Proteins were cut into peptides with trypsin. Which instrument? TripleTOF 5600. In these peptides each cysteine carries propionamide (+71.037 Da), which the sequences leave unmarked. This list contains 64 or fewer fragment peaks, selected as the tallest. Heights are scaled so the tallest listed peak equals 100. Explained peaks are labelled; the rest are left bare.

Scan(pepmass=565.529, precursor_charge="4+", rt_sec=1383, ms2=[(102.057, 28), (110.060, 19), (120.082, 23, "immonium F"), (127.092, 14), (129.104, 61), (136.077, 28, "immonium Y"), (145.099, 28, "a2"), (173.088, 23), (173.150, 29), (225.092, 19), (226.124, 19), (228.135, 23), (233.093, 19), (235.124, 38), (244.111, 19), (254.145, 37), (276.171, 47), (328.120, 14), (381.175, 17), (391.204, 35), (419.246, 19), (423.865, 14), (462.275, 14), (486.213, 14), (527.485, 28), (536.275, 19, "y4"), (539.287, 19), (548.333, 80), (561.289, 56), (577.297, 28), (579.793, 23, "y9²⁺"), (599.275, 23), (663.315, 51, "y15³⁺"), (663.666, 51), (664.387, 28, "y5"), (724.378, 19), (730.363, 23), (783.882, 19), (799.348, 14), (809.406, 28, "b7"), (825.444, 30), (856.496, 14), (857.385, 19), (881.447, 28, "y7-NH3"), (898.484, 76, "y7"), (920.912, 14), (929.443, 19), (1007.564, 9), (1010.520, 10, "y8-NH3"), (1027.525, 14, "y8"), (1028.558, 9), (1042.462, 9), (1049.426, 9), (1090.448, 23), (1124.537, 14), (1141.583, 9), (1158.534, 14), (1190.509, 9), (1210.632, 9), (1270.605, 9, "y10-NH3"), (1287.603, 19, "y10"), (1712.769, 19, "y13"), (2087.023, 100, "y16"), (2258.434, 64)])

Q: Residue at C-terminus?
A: Lysine, written K.

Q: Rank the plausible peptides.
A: ATVFKDFYEMEPHKFQNK (confidence 99%)

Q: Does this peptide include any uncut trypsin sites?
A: 2, located after K5 and K14.

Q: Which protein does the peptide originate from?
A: Alpha-1,4 glucan phosphorylase (A0A8C4DX29), residues 466 to 483; it is shared, with other genes numbering 8.

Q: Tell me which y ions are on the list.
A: y4, y5, y7, y8, y9, y10, y13, y15 and y16.